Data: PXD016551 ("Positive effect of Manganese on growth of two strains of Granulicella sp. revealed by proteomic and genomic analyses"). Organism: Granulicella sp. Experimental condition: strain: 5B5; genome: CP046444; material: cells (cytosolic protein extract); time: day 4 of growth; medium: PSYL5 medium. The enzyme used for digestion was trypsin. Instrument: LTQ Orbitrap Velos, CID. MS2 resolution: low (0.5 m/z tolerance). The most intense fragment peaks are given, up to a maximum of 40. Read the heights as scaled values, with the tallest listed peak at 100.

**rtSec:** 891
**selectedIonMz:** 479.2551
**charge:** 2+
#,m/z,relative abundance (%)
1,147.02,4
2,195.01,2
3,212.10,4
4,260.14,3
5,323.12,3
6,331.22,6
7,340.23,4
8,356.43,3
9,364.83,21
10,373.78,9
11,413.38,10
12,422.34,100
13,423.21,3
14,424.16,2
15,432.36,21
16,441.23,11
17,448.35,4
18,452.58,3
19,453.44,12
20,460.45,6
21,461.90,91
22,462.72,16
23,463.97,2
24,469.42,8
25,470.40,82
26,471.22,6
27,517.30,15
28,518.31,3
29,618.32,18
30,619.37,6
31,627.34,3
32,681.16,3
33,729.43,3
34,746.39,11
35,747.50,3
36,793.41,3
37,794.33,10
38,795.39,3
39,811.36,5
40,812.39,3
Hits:
- NPQTGEAIK 99%
PTMs: none
Calculated monoisotopic mass: 956.4927 Da
Precursor mass error: +3.1 ppm
Intensity explained: 66%
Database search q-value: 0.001
Neutral mass: 956.496 Da
Explained peaks:
  422.34 y8^2+
  470.40 prec-H2O^2+
  364.83 y7-H2O^2+
  618.32 y6
  517.30 y5
  746.39 y7
  441.23 b4
  413.38 y8-H2O^2+
  794.33 b8-NH3
  373.78 y7^2+
  619.37 y6 M+1
  331.22 y3
  811.36 b8
  340.23 b3
  147.02 y1
  212.10 b2
  323.12 b3-NH3
  729.43 y7-NH3
  747.50 y7 M+1
  518.31 y5 M+1
  795.39 b8-NH3 M+1
  260.14 y2
  627.34 b6
  793.41 b8-H2O
  812.39 b8 M+1
  195.01 b2-NH3